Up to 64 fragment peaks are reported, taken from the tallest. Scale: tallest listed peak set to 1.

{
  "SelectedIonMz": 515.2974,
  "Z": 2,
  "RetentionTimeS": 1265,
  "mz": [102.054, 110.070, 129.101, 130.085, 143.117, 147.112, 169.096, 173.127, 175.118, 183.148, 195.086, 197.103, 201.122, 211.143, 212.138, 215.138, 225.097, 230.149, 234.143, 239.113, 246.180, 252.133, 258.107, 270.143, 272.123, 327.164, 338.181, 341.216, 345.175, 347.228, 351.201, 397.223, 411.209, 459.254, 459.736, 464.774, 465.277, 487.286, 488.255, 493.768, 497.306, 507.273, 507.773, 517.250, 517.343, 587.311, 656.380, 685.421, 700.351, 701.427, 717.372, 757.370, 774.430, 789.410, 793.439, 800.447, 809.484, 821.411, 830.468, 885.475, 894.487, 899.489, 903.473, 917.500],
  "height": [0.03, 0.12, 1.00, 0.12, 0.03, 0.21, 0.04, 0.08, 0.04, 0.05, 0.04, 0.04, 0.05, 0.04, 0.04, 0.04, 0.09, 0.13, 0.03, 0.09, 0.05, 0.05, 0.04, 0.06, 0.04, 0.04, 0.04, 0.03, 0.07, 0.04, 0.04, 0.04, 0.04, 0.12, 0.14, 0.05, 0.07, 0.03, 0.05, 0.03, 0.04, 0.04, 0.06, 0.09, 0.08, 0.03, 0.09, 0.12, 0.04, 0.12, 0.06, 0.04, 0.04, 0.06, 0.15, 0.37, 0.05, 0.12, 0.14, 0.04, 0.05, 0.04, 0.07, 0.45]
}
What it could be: {"TKDGIPATVK": 0.99}
Calculated mass: 1028.5866 Da; Error: -6.2 ppm; Explained intensity: 41%; Cleavages seen: 6 of 9; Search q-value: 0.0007; Taxon: Flavobacterium johnsoniae; Order not shown by the fragments: G4-A7
Labelled peaks:
- 147.112: y1
- 246.180: y2
- 347.228: y3
- 685.421: y7
- 800.447: y8
- 464.774: y9(2+)
- 230.149: b2
- 345.175: b3
- 129.101: y1-18
- 130.085: y1-17
- 497.306: y5-18
- 212.138: b2-18
- 327.164: b3-18
- 252.133: int(PAT-18)
- 270.143: int(PAT)

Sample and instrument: The sample material stems from Flavobacterium johnsoniae UW101. Sample conditions: strain: UW101; material: soluble fraction; extract: SDS-PAGE gel bands, trypsin digest. Enzymatic digestion was performed using trypsin. Source instrument: Orbitrap Fusion Lumos.